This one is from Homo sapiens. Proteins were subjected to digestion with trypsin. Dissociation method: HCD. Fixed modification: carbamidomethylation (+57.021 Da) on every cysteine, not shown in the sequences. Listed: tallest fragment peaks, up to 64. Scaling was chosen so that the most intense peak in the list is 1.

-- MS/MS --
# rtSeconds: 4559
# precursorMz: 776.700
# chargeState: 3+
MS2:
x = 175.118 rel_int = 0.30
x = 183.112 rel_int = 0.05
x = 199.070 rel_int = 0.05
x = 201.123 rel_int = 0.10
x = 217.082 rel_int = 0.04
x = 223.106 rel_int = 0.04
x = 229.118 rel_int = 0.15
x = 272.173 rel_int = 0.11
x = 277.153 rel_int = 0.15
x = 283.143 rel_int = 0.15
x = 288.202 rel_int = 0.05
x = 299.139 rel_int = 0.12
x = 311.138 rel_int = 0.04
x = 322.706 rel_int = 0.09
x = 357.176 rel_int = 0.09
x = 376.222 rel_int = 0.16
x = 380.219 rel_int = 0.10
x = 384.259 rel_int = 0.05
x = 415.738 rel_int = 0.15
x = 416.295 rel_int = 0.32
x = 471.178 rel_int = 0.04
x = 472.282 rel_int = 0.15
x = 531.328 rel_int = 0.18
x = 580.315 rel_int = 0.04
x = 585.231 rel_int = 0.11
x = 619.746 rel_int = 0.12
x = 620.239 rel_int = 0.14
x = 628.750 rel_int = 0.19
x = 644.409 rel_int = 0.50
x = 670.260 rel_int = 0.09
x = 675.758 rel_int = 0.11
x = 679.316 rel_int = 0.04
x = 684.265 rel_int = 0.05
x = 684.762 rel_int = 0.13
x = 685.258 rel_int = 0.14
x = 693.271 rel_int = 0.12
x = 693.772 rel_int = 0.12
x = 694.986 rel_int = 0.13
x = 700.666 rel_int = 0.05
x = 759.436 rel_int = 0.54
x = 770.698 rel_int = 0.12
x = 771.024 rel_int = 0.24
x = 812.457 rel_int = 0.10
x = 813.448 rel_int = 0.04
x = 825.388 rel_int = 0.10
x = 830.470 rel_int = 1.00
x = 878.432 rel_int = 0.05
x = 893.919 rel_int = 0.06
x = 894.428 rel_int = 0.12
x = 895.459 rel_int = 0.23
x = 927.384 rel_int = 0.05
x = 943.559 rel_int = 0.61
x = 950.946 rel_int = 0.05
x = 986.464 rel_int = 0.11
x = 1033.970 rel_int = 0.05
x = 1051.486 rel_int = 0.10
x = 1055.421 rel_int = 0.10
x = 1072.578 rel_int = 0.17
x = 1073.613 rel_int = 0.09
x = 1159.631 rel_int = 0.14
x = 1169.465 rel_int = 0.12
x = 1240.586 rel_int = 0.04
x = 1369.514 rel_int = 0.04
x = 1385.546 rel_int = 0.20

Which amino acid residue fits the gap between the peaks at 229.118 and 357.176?
Observed difference: 128.058. Matching residue: glutamine (Q). Residue mass: 128.059.

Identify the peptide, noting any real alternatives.
LDQANHSCENSELADLDKLR [99%]

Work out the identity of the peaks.
830.470: y7
943.559: y8
759.436: y6
644.409: y5
416.295: y3
175.118: y1
771.024: precursor-NH3³⁺
1385.546: b12
628.750: b11²⁺
531.328: y4
472.282: y8²⁺
229.118: b2
415.738: y7²⁺
685.258: b12-NH3²⁺ 13C
620.239: b11-NH3²⁺
1159.631: y10
684.762: b12-NH3²⁺
693.772: b12²⁺ 13C
693.271: b12²⁺
1169.465: b10
770.698: precursor-H2O³⁺
619.746: b11-H2O²⁺
585.231: b10²⁺
986.464: y17²⁺
812.457: y7-H2O
825.388: y14²⁺
201.123: a2
1055.421: b9
380.219: y6²⁺
357.176: b3
322.706: y5²⁺
893.919: y15²⁺
684.265: b12-H2O²⁺
288.202: y2
700.666: y18³⁺
199.070: internal SE-H2O
950.946: y16²⁺
580.315: y10²⁺
813.448: y7-NH3
217.082: internal SE
679.316: b6